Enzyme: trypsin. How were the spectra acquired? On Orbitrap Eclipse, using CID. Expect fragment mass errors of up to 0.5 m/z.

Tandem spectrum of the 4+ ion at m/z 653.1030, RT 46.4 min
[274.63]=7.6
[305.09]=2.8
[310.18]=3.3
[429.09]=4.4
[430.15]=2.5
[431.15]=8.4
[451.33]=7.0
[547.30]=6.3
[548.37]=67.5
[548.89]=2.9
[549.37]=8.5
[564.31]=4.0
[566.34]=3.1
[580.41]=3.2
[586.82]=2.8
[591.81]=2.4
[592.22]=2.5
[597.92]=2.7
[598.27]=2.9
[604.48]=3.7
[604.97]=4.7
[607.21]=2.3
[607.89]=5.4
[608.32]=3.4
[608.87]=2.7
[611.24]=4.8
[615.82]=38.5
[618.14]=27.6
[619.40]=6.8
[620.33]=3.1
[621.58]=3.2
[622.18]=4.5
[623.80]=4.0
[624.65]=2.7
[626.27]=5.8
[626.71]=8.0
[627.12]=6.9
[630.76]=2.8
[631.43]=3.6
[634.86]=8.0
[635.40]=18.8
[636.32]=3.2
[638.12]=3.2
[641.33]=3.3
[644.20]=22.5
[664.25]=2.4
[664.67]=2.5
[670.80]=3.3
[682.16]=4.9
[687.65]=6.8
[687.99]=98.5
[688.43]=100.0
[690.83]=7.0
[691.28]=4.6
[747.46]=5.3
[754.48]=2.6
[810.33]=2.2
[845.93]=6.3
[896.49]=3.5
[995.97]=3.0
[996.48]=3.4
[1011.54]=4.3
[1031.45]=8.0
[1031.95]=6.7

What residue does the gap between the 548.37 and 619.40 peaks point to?
The difference is 71.03, which corresponds to alanine (A), residue mass 71.04.

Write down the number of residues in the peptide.
21 residues.

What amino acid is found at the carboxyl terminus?
Lysine (K).

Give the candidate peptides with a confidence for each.
#1 (tmtpro)-VGGHGADEPQQPAAATAQAPK(tmtpro) - 99%

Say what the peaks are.
ion	m/z
y2	548.37
y10(2+)	615.82
b10-H2O(2+)	618.14
y1	451.33
y3	619.40
y4	747.46
y3 isotope	620.33

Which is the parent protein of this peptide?
Phage tail sheath protein FI (KY5_5461c, A0A291QFI6), residues 85 to 105.

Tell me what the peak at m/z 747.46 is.
mz=747.46; ion=y4; description=the last 4 residues (QAPK), charge 1+

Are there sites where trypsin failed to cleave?
No site was missed.

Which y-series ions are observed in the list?
y1, y2, y3, y4 and y10.